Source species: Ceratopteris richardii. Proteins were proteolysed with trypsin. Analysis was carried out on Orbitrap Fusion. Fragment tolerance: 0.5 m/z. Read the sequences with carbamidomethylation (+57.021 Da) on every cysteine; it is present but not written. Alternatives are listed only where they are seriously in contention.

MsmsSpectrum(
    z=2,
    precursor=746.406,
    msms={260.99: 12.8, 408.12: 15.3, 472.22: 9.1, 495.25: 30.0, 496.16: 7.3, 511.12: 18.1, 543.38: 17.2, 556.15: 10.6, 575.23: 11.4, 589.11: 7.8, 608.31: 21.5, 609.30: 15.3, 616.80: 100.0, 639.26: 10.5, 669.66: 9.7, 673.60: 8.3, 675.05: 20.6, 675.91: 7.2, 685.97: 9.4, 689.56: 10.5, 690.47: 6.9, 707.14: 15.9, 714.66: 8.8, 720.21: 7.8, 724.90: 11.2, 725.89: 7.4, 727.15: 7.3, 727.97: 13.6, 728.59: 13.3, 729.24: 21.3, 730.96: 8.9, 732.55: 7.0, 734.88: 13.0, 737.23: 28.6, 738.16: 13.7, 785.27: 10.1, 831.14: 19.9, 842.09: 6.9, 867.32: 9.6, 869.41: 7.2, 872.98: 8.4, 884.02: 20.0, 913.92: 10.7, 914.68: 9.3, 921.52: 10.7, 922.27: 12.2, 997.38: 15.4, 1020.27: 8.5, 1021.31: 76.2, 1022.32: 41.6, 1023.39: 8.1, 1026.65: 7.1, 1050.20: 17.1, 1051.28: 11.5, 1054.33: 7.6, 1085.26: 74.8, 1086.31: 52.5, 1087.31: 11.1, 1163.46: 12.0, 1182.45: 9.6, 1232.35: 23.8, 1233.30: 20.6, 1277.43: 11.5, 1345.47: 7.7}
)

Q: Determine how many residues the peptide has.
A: Peptide length = 13 residues.

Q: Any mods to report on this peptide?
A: The answer is no.

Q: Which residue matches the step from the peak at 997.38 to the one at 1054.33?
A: Observed 56.95, residue mass 57.02, matched to glycine (G).

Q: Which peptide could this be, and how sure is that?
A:
1. TLNLEDVVIGQYK: confident, 99%

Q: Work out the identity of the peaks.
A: {"495.25": "y4", "737.23": "p-H2O++", "608.31": "y5", "1050.20": "y9", "707.14": "y6", "997.38": "b9", "1163.46": "y10", "1277.43": "y11", "1051.28": "y9 M+1", "921.52": "y8", "639.26": "y11++", "785.27": "b7", "1182.45": "b11", "867.32": "b8-NH3", "685.97": "b6", "1345.47": "b12", "1054.33": "b10", "496.16": "y4 M+1"}